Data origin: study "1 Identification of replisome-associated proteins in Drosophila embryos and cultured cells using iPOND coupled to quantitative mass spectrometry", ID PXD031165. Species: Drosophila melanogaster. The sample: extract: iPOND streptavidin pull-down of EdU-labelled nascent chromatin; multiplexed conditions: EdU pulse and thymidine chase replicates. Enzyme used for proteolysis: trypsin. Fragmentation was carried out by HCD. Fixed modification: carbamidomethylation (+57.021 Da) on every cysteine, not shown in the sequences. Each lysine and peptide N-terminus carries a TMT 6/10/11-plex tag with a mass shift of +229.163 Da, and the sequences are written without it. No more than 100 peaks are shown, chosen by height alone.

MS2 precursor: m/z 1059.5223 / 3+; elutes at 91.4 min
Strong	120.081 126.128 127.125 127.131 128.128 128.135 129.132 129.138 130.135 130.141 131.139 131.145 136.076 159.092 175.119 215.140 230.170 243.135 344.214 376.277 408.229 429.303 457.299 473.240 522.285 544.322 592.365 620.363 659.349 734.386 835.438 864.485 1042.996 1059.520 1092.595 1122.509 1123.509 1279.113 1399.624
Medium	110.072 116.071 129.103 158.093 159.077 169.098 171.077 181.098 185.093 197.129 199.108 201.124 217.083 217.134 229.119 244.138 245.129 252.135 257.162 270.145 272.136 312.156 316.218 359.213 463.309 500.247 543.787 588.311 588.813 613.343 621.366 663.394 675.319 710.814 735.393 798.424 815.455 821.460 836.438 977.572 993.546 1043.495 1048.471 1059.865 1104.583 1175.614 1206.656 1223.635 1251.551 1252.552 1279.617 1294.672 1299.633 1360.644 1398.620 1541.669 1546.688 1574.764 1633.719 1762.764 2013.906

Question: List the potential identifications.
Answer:
  NLYPFIDMAYQGFATGDIDRDAQAVR [99%]

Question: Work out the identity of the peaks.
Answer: y5 (544.322) | y1 (175.119) | b3 (620.363) | reporter ion (127.131) | b2 (457.299) | reporter ion (130.141) | reporter ion (128.128) | whole tag (230.170) | b1 (344.214) | imm(F) (120.081) | imm(Y) (136.076) | reporter ion (131.139) | reporter ion (131.145) | reporter ion (129.138) | a2 (429.303) | y23++ (1279.113) | reporter ion (126.128) | y6 (659.349) | reporter ion (130.135) | b7 (1092.595) | int(PFID) (473.240) | reporter ion (129.132) | y19++ (1042.996) | a3 (592.365) | reporter ion (127.125) | y7++ (408.229) | reporter ion (128.135) | b5 (864.485) | y9++ (522.285) | int(PF) (245.129) | int(PF-CO) (217.134) | y1-NH3 (158.093) | y7-NH3 (798.424) | a1 (316.218) | y7 (815.455) | b8 (1223.635) | y23++ isotope (1279.617) | y24++ (1360.644) | y15-NH3 (1574.764) | b9 (1294.672) | y12-NH3 (1299.633) | int(ID-CO) (201.124) | int(ID) (229.119) | int(PFIDMA) (675.319) | int(TG) (159.077) | b3 isotope (621.366) | y2-NH3 (257.162) | y19++ isotope (1043.495) | b6 (977.572) | int(DR) (272.136) | int(DIDR) (500.247)

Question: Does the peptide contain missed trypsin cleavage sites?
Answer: The number of missed sites is 1: after R20.

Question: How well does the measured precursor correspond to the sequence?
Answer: m/z (calc) = 1059.5273; error = -4.7 ppm.

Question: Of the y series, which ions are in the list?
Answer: y1, y5, y6, y7, y9, y19, y23 and y24.

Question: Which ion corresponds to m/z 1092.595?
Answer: The ion observed at m/z 1092.595 is b7. It represents the first 7 residues (NLYPFID), charge 1+.